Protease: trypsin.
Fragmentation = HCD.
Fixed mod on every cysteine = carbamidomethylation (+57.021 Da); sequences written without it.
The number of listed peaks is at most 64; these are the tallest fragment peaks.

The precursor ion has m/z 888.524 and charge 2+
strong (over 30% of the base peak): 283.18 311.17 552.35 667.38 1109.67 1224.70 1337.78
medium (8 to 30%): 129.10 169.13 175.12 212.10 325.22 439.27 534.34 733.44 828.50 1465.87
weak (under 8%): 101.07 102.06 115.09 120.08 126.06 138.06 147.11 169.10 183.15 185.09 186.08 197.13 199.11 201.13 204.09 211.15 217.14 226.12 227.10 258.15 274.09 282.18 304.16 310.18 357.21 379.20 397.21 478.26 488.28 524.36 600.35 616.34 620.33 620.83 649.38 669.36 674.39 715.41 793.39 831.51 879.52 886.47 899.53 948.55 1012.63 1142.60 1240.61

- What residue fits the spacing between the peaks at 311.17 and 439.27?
  Here the gap is 128.10, a match for lysine (K) with its residue mass of 128.09.

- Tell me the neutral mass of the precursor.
  1775.033 Da, calculated as (m/z − 1.00728) × 2.

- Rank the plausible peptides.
  1) GGPVKIDPLALVQAIER: high

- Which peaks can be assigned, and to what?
  101.07,imm Q
102.06,imm E
169.13,int(PV-CO)
175.12,y(1)
183.15,int(PL-CO)
197.13,int(PV)
211.15,int(PL)
212.10,b(3)
282.18,int(PLA)
283.18,a(4)
304.16,y(2)
311.17,b(4)
325.22,int(PVK)
357.21,int(KID)
397.21,int(DPLA)
439.27,b(5)
488.28,y(4)
524.36,a(6)
534.34,b(6)-H2O
552.35,b(6)
616.34,y(5)
667.38,b(7)
715.41,y(6)
733.44,y(13)^2
828.50,y(7)
879.52,precursor-H2O^2
899.53,y(8)
948.55,b(10)
1109.67,y(10)
1224.70,y(11)
1337.78,y(12)
1465.87,y(13)

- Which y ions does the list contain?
  y1, y2, y4, y5, y6, y7, y8, y10, y11, y12 and y13.

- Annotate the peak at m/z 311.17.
  It is b(4) at m/z 311.17: the first 4 residues (GGPV), charge 1+.

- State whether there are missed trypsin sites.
  The missed-cleavage count is 1, with no cut after K5.